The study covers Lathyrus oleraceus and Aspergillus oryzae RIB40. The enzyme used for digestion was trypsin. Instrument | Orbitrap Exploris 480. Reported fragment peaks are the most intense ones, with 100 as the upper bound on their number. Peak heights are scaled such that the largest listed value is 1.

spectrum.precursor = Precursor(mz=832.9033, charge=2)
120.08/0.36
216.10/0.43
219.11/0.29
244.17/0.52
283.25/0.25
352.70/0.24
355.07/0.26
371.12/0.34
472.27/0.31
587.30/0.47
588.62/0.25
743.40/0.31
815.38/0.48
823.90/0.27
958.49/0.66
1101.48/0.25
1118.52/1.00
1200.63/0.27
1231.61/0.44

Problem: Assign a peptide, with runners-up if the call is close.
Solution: FASQLC(+57.02)SGAGVN(+0.98)DLPK - 0.98

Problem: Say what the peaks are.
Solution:
120.08  Imm-F
216.10  SQ internal
219.11  b2
244.17  y2
472.27  y4
587.30  y5
743.40  y7
823.90  precursor-H2O++
958.49  y10
1101.48  y11-NH3
1118.52  y11
1231.61  y12

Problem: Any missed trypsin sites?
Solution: Missed cleavages: none.

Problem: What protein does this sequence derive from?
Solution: DNA, SC003 (AO090003000045, Q2UMD2, Aspergillus oryzae), residues 78 to 93.

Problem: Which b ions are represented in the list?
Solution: b2.